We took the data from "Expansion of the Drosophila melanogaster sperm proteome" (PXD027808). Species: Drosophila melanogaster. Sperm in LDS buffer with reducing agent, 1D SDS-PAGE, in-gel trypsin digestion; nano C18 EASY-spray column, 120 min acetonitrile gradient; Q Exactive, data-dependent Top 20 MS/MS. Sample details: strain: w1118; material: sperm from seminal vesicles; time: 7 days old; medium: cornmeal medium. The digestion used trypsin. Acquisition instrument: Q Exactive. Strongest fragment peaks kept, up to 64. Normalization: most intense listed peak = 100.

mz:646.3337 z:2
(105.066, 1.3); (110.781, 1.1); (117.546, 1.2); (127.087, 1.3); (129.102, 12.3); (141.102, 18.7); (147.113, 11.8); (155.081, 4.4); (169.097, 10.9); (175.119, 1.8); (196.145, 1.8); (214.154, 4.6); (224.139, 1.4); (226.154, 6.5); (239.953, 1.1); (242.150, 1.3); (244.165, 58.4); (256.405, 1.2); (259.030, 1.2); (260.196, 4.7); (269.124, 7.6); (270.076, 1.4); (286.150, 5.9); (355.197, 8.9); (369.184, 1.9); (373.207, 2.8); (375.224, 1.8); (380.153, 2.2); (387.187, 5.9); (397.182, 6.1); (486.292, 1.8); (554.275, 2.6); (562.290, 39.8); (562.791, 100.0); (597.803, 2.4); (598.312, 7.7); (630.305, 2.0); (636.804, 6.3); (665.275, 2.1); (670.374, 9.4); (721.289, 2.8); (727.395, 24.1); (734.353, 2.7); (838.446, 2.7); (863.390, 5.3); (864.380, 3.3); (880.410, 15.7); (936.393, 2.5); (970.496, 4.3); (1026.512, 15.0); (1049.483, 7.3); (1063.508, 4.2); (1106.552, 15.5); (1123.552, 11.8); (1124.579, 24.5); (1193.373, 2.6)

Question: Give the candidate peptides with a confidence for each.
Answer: PAPGNQGPSIEPK
ID confidence: confident

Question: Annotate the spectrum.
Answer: 127.087 is internal PG-CO, 129.102 is y1-H2O, 141.102 is a2, 147.113 is y1, 155.081 is internal PG, 169.097 is b2, 226.154 is y2-H2O, 244.165 is y2, 269.124 is internal PGN, 355.197 is y3-H2O, 373.207 is y3, 397.182 is internal PGNQ, 486.292 is y4, 562.290 is y11++, 597.803 is y12++, 670.374 is y6, 727.395 is y7, 1026.512 is y10, 1106.552 is y11-NH3, 1123.552 is y11

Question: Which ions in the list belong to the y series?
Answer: y1, y2, y3, y4, y6, y7, y10, y11 and y12.